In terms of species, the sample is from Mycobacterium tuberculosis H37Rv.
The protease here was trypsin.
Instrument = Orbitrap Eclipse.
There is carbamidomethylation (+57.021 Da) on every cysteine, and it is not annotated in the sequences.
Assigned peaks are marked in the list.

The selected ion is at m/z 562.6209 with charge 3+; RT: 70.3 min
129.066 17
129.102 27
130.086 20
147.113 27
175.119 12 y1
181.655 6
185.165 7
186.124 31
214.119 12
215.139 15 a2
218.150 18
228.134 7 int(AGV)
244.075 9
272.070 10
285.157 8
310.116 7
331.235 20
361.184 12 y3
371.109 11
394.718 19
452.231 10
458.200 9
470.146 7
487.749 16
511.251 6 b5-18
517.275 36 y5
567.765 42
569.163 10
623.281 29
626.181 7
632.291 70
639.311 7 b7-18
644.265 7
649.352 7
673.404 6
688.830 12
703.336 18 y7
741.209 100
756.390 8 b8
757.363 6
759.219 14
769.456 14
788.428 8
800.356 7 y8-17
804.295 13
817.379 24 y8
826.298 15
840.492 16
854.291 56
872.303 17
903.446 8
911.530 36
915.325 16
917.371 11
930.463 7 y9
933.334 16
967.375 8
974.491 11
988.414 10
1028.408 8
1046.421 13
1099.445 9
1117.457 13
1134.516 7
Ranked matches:
1) ELSQAAGVLNADGVADR [90%]
PTMs: none
Molecular formula: C69H116N22O27
Theoretical neutral mass: 1684.8380 Da
Intensity explained: 15%
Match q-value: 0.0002
Protein match: Alkyl hydroperoxide reductase C (ahpC, P9WQB7)
Residues: 117-133
Neutral mass: 1684.841 Da
Residues the ladder does not order: E1-V8, A11-D12, G13-V14, A15-D16
Further peaks fit a co-eluting peptide: ECCHGDLLECADDRADLAK [z=4] - y1 147.113, y2 218.150, y3 331.235, y6 673.404, b6 759.219, y7 788.428, b7 872.303, y9 974.491, y10 1134.516